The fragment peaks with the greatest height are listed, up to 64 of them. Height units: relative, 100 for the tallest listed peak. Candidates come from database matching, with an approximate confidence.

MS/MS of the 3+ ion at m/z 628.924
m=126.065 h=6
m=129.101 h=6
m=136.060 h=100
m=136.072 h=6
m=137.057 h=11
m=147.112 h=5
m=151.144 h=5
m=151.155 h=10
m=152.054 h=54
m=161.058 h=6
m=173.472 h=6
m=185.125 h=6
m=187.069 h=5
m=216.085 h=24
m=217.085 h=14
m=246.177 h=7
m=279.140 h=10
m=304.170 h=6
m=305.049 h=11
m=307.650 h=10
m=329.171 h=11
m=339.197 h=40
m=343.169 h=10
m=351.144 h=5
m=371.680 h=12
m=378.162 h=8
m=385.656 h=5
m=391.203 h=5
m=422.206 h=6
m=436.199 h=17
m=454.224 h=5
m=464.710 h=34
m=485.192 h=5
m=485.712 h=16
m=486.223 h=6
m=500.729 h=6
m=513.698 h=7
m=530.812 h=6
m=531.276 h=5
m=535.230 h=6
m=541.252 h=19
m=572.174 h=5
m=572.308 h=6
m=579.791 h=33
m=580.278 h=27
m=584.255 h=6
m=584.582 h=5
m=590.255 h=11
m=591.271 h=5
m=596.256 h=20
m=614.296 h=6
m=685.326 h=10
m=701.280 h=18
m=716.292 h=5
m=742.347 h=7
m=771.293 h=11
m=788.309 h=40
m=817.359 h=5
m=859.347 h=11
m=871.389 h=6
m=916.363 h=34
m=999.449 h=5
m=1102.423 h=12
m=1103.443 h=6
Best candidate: HR[Label:13C(6)15N(4)]SPS[Phospho]GAGEGASC[Carbamidomethyl]SDGPR[Label:13C(6)15N(4)]
Confidence in the match: moderate, 65%
Alternatives: HR[Label:13C(6)15N(4)]S[Phospho]PSGAGEGASC[Carbamidomethyl]SDGPR[Label:13C(6)15N(4)] (very low, 35%)
Too few site-determining ions to place the modification firmly.
Protein match: G protein-regulated inducer of neurite outgrowth 1 (GPRIN1, Q7Z2K8); Residues: 71-88; Protein's organism: Homo sapiens
Explained peaks (top candidate):
185.125  y1
187.069  int. GE
279.140  b5-H3PO4^2
304.170  b2
307.650  b6-H3PO4^2
339.197  y3
343.169  b7-H3PO4^2
351.144  y6^2
371.680  b8-H3PO4^2
385.656  y7-H2O^2
391.203  b3
436.199  b9-H3PO4^2
454.224  y4
464.710  b10-H3PO4^2
485.192  b9^2
513.698  b10^2
541.252  y5
596.256  p-H3PO4^3
614.296  b6-H3PO4
685.326  b7-H3PO4
701.280  y6
742.347  b8-H3PO4
771.293  y7-NH3
788.309  y7
859.347  y8
871.389  b9-H3PO4
916.363  y9
999.449  b11-H3PO4
1102.423  y11
1103.443  y11 13C

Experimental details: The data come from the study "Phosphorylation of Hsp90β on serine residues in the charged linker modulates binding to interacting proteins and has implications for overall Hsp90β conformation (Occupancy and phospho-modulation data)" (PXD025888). The sample material stems from Homo sapiens. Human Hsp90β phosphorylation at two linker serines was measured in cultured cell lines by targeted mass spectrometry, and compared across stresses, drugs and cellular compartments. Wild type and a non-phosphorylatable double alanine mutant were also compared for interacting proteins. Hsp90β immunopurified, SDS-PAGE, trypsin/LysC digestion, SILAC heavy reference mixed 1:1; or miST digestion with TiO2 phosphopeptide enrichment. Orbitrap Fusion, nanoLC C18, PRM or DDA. The experiment used Orbitrap Fusion as its mass spectrometer.